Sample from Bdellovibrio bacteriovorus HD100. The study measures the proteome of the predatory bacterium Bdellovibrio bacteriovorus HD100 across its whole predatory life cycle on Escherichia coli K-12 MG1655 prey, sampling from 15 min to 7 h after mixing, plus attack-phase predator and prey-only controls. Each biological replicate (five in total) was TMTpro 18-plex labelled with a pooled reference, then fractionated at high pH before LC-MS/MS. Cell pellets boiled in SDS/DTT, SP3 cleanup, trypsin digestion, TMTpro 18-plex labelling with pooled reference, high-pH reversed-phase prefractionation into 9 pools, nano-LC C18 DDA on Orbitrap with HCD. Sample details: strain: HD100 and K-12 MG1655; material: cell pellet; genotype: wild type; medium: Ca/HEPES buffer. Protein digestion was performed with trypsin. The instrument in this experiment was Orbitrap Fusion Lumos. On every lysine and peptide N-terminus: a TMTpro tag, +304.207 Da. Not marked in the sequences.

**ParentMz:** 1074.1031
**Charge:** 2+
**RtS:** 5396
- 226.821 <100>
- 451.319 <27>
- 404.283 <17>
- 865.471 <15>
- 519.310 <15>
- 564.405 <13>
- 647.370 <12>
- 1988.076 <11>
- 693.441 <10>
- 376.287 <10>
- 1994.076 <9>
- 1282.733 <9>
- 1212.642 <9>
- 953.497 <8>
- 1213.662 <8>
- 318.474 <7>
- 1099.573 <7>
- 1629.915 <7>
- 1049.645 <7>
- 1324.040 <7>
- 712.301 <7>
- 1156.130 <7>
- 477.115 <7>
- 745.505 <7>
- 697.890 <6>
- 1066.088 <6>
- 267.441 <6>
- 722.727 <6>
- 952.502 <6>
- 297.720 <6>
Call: VDQFASFLQNELK (near certain, 99%)
Modified residues: only the fixed ones
Calculated monoisotopic mass: 2146.1920 Da
Error: -0.1 ppm
Matched intensity: 38%
Bond coverage: 9 of 12
Protein: Long-chain-fatty-acid--CoA ligase (fadD, Q6MM42)
Residues: 58-70
Measured neutral mass: 2146.192 Da
Residues whose order the peaks leave open: F4-A5, L8-N10
What each peak is:
a1	376.287
b1	404.283
y1	451.319
b2	519.310
y2	564.405
b3	647.370
y3	693.441
b5	865.471
b6	952.502
b7	1099.573
y8	1282.733